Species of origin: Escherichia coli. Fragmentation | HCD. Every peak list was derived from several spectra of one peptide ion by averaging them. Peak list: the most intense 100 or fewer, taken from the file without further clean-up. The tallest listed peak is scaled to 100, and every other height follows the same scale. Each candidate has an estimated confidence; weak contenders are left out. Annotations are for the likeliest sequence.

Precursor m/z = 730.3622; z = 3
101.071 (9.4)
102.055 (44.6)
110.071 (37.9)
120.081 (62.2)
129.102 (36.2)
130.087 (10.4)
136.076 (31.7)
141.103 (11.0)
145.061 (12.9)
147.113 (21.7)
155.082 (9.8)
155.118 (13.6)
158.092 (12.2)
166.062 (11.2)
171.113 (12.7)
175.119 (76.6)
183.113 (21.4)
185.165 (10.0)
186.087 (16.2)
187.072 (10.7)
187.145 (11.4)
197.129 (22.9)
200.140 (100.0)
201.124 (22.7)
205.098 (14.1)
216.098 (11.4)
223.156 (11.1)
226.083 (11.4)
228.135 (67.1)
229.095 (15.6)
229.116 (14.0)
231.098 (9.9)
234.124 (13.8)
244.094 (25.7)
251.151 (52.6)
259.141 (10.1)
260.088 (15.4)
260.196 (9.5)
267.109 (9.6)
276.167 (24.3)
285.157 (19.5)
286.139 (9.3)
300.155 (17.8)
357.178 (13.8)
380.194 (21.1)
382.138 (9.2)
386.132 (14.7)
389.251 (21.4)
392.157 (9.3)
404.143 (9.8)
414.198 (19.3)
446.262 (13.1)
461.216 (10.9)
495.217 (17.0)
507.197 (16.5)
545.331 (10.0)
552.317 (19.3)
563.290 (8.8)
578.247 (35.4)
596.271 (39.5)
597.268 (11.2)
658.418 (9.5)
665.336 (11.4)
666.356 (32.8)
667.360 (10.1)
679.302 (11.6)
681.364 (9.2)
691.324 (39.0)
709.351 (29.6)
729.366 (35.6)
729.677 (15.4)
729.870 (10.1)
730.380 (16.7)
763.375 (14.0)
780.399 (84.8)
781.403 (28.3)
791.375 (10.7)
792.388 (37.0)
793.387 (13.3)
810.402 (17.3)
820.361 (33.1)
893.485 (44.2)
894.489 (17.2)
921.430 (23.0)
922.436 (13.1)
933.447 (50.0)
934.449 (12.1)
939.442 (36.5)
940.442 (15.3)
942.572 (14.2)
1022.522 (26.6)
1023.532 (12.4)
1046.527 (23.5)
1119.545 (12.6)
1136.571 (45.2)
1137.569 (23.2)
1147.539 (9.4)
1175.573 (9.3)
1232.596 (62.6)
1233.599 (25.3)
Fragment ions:
* 175.119 = y1
* 276.167 = y2
* 389.251 = y3
* 552.317 = y4
* 666.356 = y5
* 780.399 = y6
* 893.485 = y7
* 1022.522 = y8
* 251.151 = b2
* 380.194 = b3
* 495.217 = b4
* 596.271 = b5
* 709.351 = b6
* 810.402 = b7
* 939.442 = b8
* 158.092 = y1-NH3
* 259.141 = y2-NH3
* 763.375 = y6-NH3
* 1119.545 = y9-H2O
* 792.388 = b7-H2O
* 921.430 = b8-H2O
* 461.216 = b8-H2O^2
* 223.156 = a2
* 681.364 = a6
* 200.140 = internal LN-CO
* 201.124 = internal IN[Deamidated]-CO
* 228.135 = internal LN
* 229.095 = internal NN
* 229.116 = internal IN[Deamidated]
* 231.098 = internal TE
* 267.109 = internal HE
* 357.178 = internal ELN
* 382.138 = internal HED
* 392.157 = internal NNY
* 102.055 = imm. E
* 110.071 = imm. H
* 136.076 = imm. Y
* 597.268 = b5+i
* 667.360 = y5+i
* 781.403 = y6+i
* 793.387 = b7-H2O+i
* 894.489 = y7+i
* 922.436 = b8-H2O+i
* 940.442 = b8+i
* 1023.532 = y8+i
Suggested sequence: LHEDTLTEIN[Deamidated]ELNNYLTR (99%)
Matched intensity: 53% | Bonds covered: 15 of 17 | Organism: Escherichia coli | Order not shown by the fragments: L1-H2, I9-N10